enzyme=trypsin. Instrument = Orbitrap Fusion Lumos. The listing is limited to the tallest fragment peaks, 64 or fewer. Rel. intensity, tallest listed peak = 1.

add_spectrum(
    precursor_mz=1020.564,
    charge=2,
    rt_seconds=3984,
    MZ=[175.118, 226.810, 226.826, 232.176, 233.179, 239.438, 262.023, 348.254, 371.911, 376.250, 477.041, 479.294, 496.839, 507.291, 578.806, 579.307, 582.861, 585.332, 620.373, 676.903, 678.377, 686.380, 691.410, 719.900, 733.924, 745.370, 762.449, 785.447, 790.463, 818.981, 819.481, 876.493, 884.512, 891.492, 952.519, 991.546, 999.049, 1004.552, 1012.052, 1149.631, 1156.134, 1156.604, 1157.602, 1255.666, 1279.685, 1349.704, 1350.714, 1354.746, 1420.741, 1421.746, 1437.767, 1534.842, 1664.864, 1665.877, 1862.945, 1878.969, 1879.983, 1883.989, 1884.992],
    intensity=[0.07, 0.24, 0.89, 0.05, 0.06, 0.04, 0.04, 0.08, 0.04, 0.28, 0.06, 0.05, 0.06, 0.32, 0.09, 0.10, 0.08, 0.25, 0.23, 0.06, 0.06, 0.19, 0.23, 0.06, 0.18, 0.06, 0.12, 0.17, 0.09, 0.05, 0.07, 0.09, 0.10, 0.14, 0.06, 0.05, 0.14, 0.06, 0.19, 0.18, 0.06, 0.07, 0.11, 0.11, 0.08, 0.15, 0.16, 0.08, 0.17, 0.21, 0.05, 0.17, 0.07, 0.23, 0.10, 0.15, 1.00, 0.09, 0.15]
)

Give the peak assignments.
175.118,y1
585.332,y5
686.380,y6
785.447,y7
884.512,y8
1149.631,y10
1349.704,y12
1420.741,y13
1664.864,y15
376.250,b1
507.291,b2
620.373,b3
691.410,b4
762.449,b5
891.492,b6
1156.604,b8
578.806,b8 2+
1255.666,b9
1354.746,b10
1004.552,y9-NH3
1437.767,b11-H2O
1534.842,b12-H2O
348.254,a1
479.294,a2
1012.052,p-NH3 2+
579.307,b8 2+ isotope
1350.714,y12 isotope
1421.746,y13 isotope

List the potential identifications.
[+304.2071]-AMLAAEQHVVTPALER 99%

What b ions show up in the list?
b1, b2, b3, b4, b5, b6, b8, b9 and b10.

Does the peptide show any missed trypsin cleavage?
Missed cleavages: none.

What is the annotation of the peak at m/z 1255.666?
m/z 1255.666 is assigned as b9, that is, the first 9 residues (AMLAAEQHV), charge 1+.

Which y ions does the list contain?
y1, y5, y6, y7, y8, y10, y12, y13 and y15.